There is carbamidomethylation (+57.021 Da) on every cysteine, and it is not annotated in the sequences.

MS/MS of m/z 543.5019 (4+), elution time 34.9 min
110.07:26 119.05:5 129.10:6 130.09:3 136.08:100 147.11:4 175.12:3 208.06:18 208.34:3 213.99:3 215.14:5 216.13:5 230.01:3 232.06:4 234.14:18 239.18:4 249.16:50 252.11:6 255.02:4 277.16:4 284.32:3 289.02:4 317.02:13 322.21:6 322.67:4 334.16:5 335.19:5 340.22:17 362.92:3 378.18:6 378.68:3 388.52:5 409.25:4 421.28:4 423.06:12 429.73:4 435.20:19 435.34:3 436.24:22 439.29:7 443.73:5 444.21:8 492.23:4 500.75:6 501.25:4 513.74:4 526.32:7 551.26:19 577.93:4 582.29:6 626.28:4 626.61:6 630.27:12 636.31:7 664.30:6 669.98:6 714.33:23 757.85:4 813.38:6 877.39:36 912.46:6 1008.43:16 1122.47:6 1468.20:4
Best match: YIENHGVVHNMYYN[+0.9840]TTSK
Confidence in the match: 99%
Modified residues: deamidation on N14 | Chemical formula: C96H139N25O31S | Calculated mass: 2169.9790 Da | Bonds covered: 14 of 17 | Protein: Ectonucleotide pyrophosphatase/phosphodiesterase family member 7 (ENPP7, Q6UWV6)
Annotation:
147.11 y1
234.14 y2
335.19 y3
436.24 y4
551.26 y5
877.39 y7
1008.43 y8
1122.47 y9
630.27 y10++
757.85 y13++
669.98 y17+++
277.16 b2
714.33 b6
813.38 b7
912.46 b8
582.29 b10++
388.52 b10+++
129.10 y1-H2O
130.09 y1-NH3
216.13 y2-H2O
249.16 a2
252.11 internal-NH
110.07 imm. H
136.08 imm. Y

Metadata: The sample was sourced from Homo sapiens. The protease used was trypsin. For these spectra the fragmentation method was HCD.